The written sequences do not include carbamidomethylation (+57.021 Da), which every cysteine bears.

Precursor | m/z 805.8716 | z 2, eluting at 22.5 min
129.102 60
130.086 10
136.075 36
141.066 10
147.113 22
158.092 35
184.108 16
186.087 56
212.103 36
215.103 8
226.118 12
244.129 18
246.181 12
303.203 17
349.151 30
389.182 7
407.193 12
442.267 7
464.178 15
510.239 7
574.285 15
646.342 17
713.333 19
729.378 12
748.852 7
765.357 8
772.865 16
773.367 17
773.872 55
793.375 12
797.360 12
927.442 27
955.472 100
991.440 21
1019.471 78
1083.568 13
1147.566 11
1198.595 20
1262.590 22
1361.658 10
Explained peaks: 129.102 y1-H2O | 130.086 y1-NH3 | 136.075 imm(Y) | 147.113 y1 | 158.092 a2 | 186.087 b2 | 244.129 int. DK | 246.181 y2 | 303.203 y3 | 349.151 b3 | 407.193 int. YDK | 464.178 b4 | 510.239 y9²⁺ | 574.285 y10²⁺ | 646.342 y6 | 713.333 y12²⁺ | 729.378 y7-CH4SO | 748.852 y13²⁺ | 773.872 parent-CH4SO²⁺ | 793.375 y7 | 797.360 parent-NH3²⁺ | 955.472 y9-CH4SO | 1019.471 y9 | 1083.568 y10-CH4SO | 1147.566 y10 | 1198.595 y11-CH4SO | 1262.590 y11 | 1361.658 y12-CH4SO
Proposed peptides:
1) NAYDKPEM[Oxidation]GE[Methyl]E[Methyl]GVK - 0.85
PTMs: oxidation on M8, methylation on E10 and methylation on E11
Formula: C68H107N17O26S
Calculated mass: 1609.7294 Da
Share of listed intensity explained: 80%
Precursor neutral mass: 1609.729 Da
Order taken from the database: P6-E7, G9-E11

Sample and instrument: The sample was sourced from Prevotella intermedia ATCC 25611 = DSM 20706. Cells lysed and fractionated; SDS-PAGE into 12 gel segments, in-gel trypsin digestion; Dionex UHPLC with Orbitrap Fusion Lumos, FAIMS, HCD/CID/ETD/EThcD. Proteolysis: trypsin. Which instrument? Orbitrap Fusion Lumos.